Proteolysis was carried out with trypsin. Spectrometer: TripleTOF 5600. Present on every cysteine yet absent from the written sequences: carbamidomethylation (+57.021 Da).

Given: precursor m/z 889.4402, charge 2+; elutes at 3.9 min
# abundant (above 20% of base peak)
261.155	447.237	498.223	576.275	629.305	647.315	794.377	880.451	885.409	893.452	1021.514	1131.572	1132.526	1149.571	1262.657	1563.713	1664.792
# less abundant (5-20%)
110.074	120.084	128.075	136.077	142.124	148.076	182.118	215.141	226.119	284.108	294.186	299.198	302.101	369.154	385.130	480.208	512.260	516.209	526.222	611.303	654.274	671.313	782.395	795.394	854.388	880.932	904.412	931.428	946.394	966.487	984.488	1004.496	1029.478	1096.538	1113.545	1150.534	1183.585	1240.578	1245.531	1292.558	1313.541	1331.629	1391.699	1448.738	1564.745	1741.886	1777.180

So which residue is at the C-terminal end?
Lysine (K).

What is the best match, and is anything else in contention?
{"LTN[+0.9840]GELQQVFAEWNK": 0.99}

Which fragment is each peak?
- 215.141: b2
- 261.155: y2
- 302.101: internal N[+0.9840]GE
- 447.237: y3
- 498.223: b5-H2O
- 576.275: y4
- 611.303: b6-H2O
- 629.305: b6
- 647.315: y5
- 794.377: y6
- 880.451: precursor-H2O++
- 880.932: precursor-NH3++
- 893.452: y7
- 966.487: b9-H2O
- 984.488: b9
- 1004.496: y8-NH3
- 1021.514: y8
- 1113.545: b10-H2O
- 1131.572: b10
- 1132.526: y9-NH3
- 1149.571: y9
- 1262.657: y10
- 1331.629: b12
- 1391.699: y11
- 1448.738: y12
- 1563.713: y13
- 1664.792: y14

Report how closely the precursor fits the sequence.
Error in ppm: -1.4 (calculated m/z 889.4414).

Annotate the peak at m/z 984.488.
That peak, m/z 984.488, is b9: the first 9 residues (LTNGELQQV), charge 1+.

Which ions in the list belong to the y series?
y2, y3, y4, y5, y6, y7, y8, y9, y10, y11, y12, y13 and y14.

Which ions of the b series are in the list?
b2, b6, b9, b10 and b12.